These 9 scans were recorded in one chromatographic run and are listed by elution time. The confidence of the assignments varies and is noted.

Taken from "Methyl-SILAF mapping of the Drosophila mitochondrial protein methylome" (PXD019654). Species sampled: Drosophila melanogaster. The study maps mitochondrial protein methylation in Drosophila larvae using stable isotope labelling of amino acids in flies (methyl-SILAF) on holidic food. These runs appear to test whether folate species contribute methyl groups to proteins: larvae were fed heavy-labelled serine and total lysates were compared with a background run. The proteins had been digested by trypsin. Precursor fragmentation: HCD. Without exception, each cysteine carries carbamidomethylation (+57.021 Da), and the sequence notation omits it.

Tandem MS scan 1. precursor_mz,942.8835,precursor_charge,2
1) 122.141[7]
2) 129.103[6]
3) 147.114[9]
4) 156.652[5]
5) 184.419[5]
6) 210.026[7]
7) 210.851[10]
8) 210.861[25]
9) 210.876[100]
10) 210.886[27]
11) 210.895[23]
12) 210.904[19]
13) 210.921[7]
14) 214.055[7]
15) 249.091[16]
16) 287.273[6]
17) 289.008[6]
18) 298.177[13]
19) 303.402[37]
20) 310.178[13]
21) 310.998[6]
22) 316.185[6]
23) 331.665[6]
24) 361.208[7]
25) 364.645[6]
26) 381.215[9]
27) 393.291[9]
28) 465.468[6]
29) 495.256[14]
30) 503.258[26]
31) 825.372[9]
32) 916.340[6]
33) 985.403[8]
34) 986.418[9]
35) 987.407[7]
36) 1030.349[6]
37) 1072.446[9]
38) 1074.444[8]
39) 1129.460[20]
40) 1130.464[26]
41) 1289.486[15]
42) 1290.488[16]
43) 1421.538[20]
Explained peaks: 1130.464 = y10 13C | 1129.460 = y10 | 1290.488 = y11 13C | 1289.486 = y11 | 495.256 = y4 | 310.178 = y2 | 298.177 = b3-H2O | 1072.446 = y9 | 147.114 = y1 | 825.372 = y7 | 381.215 = y3 | 985.403 = y8 | 316.185 = b3 | 129.103 = y1-H2O
Peptide matches:
1. ITTMM(ox)CGSCSNENAYK at M+2 (0.65)
2. ITTM(ox)MCGSCSNENAYK at M+2 (0.30)
Neutral mass: 1883.752 Da (M+2 peak)

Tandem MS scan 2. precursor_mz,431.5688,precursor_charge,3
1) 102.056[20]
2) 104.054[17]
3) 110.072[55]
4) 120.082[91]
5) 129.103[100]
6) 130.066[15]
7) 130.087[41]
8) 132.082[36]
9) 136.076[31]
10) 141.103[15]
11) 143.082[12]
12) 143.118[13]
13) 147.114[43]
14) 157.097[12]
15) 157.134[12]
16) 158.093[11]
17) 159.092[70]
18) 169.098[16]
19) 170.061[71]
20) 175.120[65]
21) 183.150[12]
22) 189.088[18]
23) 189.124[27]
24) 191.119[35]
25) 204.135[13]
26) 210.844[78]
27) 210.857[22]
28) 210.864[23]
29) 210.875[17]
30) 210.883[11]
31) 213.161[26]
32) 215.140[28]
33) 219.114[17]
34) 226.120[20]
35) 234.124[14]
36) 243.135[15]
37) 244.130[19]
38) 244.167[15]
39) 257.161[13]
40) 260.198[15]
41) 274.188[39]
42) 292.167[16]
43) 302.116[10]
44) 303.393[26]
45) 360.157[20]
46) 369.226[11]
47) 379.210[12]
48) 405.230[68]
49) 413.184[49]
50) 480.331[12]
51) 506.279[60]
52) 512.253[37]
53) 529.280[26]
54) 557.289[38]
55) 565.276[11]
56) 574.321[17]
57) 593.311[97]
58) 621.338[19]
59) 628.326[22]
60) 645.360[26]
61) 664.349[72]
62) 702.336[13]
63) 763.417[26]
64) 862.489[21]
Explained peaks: 593.311 = y5 | 664.349 = y6 | 159.092 = imm(W) | 405.230 = y3 | 175.120 = y1 | 506.279 = y4 | 413.184 = b3-NH3 | 274.188 = y2 | 512.253 = b4-NH3 | 763.417 = y7 | 529.280 = b4 | 862.489 = y8 | 104.054 = imm(M) | 257.161 = y2-NH3 | 158.093 = y1-NH3 | 302.116 = b2
Peptide matches:
1. WDKVVASTMVR at M+1 (0.99)
Modifications: none; Formula: C57H94N16O16S; Cleavages seen: 9 of 10; Neutral mass: 1291.685 Da (M+1 peak)

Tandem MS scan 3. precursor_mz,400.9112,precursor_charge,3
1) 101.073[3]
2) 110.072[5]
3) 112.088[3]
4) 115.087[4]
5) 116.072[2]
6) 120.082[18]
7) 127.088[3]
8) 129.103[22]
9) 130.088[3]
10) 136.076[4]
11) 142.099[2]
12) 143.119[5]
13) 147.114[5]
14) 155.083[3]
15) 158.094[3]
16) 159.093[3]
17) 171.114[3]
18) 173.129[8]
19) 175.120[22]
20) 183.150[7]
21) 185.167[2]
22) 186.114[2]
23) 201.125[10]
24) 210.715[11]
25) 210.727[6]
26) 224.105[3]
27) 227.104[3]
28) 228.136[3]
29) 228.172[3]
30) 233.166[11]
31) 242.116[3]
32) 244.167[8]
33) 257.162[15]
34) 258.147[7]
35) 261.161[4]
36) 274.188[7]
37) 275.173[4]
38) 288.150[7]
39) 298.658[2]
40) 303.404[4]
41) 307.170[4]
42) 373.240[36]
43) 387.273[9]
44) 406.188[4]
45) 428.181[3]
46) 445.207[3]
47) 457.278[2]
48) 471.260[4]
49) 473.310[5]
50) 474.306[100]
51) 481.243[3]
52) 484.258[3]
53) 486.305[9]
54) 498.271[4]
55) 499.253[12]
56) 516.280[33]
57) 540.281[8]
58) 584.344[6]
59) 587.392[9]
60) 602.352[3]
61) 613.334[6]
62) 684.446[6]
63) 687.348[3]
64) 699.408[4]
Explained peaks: 474.306 = y4 | 516.280 = b5 | 175.120 = y1 | 257.162 = y2-NH3 | 499.253 = b5-NH3 | 201.125 = int. LS | 387.273 = y3 | 587.392 = y5 | 173.129 = int. LS-CO | 274.188 = y2 | 613.334 = b6 | 684.446 = y6 | 498.271 = b5-H2O | 307.170 = b6(2+) | 228.172 = b2 | 158.094 = y1-NH3 | 112.088 = imm(R-NH3) | 457.278 = y4-NH3 | 298.658 = b6-NH3(2+)
Peptide matches:
1. VKSSNPLSIVR at M+1 (0.98)
Modifications: none; Formula: C52H94N16O16; Cleavages seen: 7 of 10; Neutral mass: 1199.712 Da (M+1 peak)

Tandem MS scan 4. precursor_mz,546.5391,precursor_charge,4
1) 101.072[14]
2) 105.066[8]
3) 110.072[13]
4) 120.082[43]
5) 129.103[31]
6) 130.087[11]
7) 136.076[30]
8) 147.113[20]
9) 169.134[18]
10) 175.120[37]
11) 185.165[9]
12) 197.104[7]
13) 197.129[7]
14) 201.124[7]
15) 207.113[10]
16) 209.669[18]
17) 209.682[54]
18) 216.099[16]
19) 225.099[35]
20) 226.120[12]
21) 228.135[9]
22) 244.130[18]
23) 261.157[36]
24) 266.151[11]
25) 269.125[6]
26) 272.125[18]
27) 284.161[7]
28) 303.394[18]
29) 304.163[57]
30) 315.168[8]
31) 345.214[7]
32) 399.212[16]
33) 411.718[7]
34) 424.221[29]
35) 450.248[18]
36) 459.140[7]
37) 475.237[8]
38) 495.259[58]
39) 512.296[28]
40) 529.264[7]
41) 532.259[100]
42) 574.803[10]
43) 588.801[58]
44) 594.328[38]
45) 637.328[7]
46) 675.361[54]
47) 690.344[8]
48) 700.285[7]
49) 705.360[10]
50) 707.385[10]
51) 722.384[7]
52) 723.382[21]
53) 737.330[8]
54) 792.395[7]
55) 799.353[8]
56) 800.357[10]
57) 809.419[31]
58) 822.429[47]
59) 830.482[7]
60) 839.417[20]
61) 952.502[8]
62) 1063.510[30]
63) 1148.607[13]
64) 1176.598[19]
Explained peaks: 532.259 = b9(2+) | 495.259 = y4 | 588.801 = b10(2+) | 594.328 = y5 | 261.157 = y2 | 225.099 = b2 | 129.103 = y1-H2O | 809.419 = y7 | 136.076 = imm(Y) | 1063.510 = b9 | 424.221 = y3 | 723.382 = y6 13C | 147.113 = y1 | 1176.598 = b10 | 169.134 = int. PV-CO | 244.130 = y2-NH3 | 216.099 = int. SQ | 101.072 = imm(Q) | 1148.607 = a10 | 110.072 = imm(H) | 266.151 = int. PVS-H2O | 130.087 = y1-NH3 | 705.360 = y6-NH3 | 228.135 = int. LN | 315.168 = int. VSQ | 475.237 = b8(2+) | 197.129 = int. PV | 792.395 = y7-NH3 | 637.328 = b11(2+) | 722.384 = y6 | 197.104 = a2 | 284.161 = int. PVS
Peptide matches:
1. SHWDRGPLNIPVSQVAYNK at M+2 (0.99)
Modifications: none; Formula: C98H149N29O28; Cleavages seen: 12 of 18; Neutral mass: 2182.127 Da (M+2 peak)

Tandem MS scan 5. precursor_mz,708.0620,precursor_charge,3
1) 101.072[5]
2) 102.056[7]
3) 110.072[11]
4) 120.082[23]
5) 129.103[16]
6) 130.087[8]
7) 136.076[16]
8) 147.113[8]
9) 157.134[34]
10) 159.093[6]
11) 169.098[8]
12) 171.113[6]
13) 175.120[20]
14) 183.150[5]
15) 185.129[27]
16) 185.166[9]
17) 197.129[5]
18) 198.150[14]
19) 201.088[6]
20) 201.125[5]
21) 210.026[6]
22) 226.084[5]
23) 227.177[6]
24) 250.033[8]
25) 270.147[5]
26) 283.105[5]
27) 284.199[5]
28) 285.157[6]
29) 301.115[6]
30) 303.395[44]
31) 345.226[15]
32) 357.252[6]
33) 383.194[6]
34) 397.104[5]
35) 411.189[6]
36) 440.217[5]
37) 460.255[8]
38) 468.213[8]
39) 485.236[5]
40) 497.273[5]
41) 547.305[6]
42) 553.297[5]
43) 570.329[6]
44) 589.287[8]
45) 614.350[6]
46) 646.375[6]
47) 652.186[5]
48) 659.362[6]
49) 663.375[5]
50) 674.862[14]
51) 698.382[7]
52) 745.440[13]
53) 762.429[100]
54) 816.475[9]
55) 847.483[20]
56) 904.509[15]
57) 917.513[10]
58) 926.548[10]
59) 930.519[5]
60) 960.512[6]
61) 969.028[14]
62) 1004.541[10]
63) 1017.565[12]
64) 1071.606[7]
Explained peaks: 762.429 = y14(2+) | 157.134 = a2 | 185.129 = b2 | 847.483 = y16(2+) | 175.120 = y1 | 904.509 = y17(2+) | 969.028 = y18(2+) | 926.548 = y9 | 1004.541 = y19(2+) | 468.213 = b5-NH3 | 102.056 = imm(E) | 301.115 = int. ENG | 960.512 = y18-NH3(2+) | 285.157 = int. NGL | 201.088 = int. AE | 159.093 = imm(W) | 171.113 = int. GL | 411.189 = b4-NH3 | 485.236 = b5 | 201.125 = int. SL | 663.375 = y12(2+) | 283.105 = int. ENG-H2O | 197.129 = int. PV
Peptide matches:
1. LAENGLPTGWRPVGSLNLAR at M+1 (0.90)
Modifications: none; Formula: C94H153N29O27; Cleavages seen: 9 of 19; Neutral mass: 2121.164 Da (M+1 peak)

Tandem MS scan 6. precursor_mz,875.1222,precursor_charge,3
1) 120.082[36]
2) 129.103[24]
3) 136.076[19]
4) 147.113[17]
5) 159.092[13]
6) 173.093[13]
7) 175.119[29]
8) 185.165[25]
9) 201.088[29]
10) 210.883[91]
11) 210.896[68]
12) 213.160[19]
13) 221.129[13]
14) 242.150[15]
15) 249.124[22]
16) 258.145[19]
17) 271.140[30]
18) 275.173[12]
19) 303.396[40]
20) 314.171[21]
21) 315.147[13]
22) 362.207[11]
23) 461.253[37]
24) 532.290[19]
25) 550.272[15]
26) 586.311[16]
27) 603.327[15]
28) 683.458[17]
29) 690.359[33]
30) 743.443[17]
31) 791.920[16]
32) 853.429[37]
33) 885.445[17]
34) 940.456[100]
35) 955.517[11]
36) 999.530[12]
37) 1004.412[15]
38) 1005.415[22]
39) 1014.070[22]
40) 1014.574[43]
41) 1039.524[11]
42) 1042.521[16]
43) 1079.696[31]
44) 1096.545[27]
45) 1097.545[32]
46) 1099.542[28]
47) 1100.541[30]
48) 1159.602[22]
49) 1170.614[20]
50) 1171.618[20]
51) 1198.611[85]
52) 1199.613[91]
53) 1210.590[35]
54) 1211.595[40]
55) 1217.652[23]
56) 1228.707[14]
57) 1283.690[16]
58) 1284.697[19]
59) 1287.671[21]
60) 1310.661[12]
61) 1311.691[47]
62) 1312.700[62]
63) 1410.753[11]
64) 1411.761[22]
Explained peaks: 940.456 = y8 | 1199.613 = b11 13C | 1198.611 = b11 | 1312.700 = b12 13C | 1311.691 = b12 | 1211.595 = y11 13C | 853.429 = y7 | 461.253 = y3 | 1210.590 = y11 | 690.359 = y6 | 1097.545 = y20(2+) | 271.140 = int. VNG | 1100.541 = b10 13C | 201.088 = b2 | 1099.542 = b10 | 1096.545 = y10 | 129.103 = y1-H2O | 1411.761 = b13 13C | 314.171 = b3 | 1171.618 = a11 13C | 1170.614 = a11 | 258.145 = y2-NH3 | 136.076 = imm(Y) | 532.290 = y4 | 147.113 = y1 | 1042.521 = b9 | 550.272 = b10(2+) | 603.327 = y5 | 159.092 = imm(W) | 173.093 = a2 | 275.173 = y2 | 1410.753 = b13 | 1039.524 = y9
Peptide matches:
1. AELLNDRTEGVIVNGVSYSAAWQK at M+3 (0.95)
Modifications: none; Formula: C115H182N32O38; Cleavages seen: 18 of 23; Neutral mass: 2622.345 Da (M+3 peak)

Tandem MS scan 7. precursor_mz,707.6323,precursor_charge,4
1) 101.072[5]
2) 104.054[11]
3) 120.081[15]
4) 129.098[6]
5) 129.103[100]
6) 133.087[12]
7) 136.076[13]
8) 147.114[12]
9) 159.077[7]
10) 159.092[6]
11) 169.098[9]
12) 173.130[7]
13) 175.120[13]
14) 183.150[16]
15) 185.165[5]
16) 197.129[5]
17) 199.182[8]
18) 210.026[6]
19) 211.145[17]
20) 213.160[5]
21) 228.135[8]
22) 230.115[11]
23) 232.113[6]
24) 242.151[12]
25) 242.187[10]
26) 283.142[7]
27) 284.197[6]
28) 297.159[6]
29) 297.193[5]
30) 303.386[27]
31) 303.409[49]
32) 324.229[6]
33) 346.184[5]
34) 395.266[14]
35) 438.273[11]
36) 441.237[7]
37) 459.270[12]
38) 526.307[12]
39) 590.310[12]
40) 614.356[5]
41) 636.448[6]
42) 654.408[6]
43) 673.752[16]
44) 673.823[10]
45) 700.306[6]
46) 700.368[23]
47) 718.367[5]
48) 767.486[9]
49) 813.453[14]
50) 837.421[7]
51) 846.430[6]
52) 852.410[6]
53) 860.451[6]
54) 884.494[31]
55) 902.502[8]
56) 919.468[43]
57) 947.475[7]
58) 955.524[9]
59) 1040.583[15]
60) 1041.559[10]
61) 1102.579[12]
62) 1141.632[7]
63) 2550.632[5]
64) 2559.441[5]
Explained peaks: 129.103 = y1-H2O | 884.494 = y7 | 700.368 = y5 | 120.081 = imm(F) | 1040.583 = y9 | 813.453 = y6 | 395.266 = int. PLIA | 136.076 = imm(Y) | 526.307 = int. PLIAM | 147.114 = y1 | 438.273 = y3 | 104.054 = imm(M) | 242.187 = b2 | 767.486 = b7 | 228.135 = int. GVA | 837.421 = y16(2+) | 1141.632 = y10 | 284.197 = int. VAI | 636.448 = b6 | 324.229 = int. PLI
Peptide matches:
1. LKPLIAMPTTSGTGSETTGVAIFDYKK at M+1 (0.90)
Modifications: none; Formula: C127H208N30O40S; Cleavages seen: 11 of 26; Neutral mass: 2826.500 Da (M+1 peak)

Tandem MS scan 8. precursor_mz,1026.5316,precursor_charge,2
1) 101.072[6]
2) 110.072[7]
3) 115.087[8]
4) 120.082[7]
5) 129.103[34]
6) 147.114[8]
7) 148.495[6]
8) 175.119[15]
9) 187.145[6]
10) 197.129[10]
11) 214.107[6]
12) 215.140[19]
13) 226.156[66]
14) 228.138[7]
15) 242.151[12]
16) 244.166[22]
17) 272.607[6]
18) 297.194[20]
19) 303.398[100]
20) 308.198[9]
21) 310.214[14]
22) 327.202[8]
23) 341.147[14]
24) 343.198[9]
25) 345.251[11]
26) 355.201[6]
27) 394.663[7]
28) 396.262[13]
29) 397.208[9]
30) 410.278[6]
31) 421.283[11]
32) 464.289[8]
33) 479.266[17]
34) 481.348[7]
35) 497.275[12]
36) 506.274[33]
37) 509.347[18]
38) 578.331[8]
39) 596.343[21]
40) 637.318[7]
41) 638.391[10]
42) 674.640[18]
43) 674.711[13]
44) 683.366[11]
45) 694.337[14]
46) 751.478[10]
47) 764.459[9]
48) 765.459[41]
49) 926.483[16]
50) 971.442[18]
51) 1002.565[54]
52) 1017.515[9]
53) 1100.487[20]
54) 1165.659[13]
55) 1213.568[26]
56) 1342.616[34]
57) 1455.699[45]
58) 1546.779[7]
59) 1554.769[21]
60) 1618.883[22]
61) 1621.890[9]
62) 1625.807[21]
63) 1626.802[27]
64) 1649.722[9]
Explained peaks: 1455.699 = y12 | 1342.616 = y11 | 506.274 = y4 | 1626.802 = y14 13C | 1213.568 = y10 | 596.343 = b6 | 1554.769 = y13 | 1625.807 = y14 | 1100.487 = y9 | 297.194 = int. APK | 971.442 = y8 | 509.347 = int. PKAVI | 479.266 = b5-H2O | 175.119 = y1 | 694.337 = y6 | 396.262 = int. PKAV | 497.275 = b5 | 638.391 = int. PKAVIE | 1017.515 = parent-NH3(2+) | 578.331 = b6-H2O | 120.082 = imm(F) | 637.318 = y5
Peptide matches:
1. EAPKAVIELENYGMPFSR at M+1 (0.90)
Modifications: none; Formula: C92H143N23O28S; Cleavages seen: 11 of 17; Neutral mass: 2051.049 Da (M+1 peak)

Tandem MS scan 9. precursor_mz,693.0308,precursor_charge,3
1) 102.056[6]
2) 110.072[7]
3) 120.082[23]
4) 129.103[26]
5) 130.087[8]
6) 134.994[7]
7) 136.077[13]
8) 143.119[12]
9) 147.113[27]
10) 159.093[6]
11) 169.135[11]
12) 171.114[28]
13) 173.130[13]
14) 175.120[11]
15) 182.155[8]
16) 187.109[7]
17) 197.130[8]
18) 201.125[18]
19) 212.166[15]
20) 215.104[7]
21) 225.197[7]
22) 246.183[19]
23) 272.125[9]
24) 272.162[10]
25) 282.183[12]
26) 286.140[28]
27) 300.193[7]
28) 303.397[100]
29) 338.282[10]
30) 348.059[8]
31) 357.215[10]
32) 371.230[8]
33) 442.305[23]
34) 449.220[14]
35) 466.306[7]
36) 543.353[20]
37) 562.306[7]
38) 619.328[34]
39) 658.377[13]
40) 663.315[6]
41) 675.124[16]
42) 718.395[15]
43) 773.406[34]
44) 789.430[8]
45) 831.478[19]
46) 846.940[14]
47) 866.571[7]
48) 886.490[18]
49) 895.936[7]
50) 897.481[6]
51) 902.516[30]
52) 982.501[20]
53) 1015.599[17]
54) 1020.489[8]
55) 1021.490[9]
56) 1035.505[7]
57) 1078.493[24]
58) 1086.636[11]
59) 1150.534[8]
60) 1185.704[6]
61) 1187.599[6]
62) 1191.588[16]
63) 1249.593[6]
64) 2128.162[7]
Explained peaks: 773.406 = y7 | 171.114 = b2 | 286.140 = b3 | 147.113 = y1 | 129.103 = y1-H2O | 442.305 = y4 | 543.353 = y5 | 982.501 = y19(2+) | 246.183 = y2 | 886.490 = y8 | 1191.588 = b12 | 846.940 = y16(2+) | 173.130 = y3(2+) | 658.377 = y6 | 143.119 = a2 | 272.125 = int. GDV | 1021.490 = b10 | 371.230 = int. SLGL | 789.430 = y15(2+) | 130.087 = y1-NH3
Peptide matches:
1. IGDVDGIESLGLLDDTPVVK and a sodium ion in place of a proton (+21.982 Da), position not fixed by the fragments (0.90)
Neutral mass: 2076.071 Da